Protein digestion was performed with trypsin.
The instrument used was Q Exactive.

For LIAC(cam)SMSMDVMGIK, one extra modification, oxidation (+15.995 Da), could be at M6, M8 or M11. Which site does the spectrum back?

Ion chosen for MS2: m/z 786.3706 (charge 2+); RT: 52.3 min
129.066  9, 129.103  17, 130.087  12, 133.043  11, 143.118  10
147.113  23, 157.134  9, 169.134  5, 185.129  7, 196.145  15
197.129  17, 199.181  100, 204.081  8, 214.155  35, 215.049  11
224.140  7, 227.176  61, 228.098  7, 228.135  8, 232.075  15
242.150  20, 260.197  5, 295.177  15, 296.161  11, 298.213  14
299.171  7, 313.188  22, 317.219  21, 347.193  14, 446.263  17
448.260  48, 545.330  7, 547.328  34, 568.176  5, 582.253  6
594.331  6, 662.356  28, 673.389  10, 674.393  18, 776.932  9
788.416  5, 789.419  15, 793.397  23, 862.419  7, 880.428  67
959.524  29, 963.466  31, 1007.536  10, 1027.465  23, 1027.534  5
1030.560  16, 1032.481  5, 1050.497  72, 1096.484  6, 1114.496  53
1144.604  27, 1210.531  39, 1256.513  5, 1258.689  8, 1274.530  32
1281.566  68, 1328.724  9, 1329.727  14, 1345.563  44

LIAC(cam)SM(ox)SMDVMGIK, with M6 as the site. It is M6, and not M8, that fits y7 at 793.397 and y8 at 880.428. M6, not M11, is consistent with y4 at 448.260, y5 at 547.328 and y8 at 880.428.

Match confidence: confident
Matched peaks:
199.181  a2
1050.497  y10-CH4SO
1281.566  y12-CH4SO
880.428  y8
227.176  b2
1114.496  y10
448.260  y4
1345.563  y12
1210.531  y11-CH4SO
547.328  y5
1274.530  y11
963.466  y9-CH4SO
662.356  y6
147.113  y1
1027.465  y9
793.397  y7
317.219  y3
129.103  y1-H2O
232.075  AC(cam) internal
298.213  b3
130.087  y1-NH3
133.043  imm(C(cam))
157.134  IA-CO internal
204.081  AC(cam)-CO internal
185.129  IA internal
862.419  y8-H2O
1096.484  y10-H2O
260.197  y2
1256.513  y11-H2O
Further peaks fit a co-eluting peptide: QIAINAGLDGAVVAEK, 2+, precursor 784.94. Ions: b2 242.150, b3 313.188, y3 347.193, y4 446.263, y5 545.330, y7 673.389, y8 788.416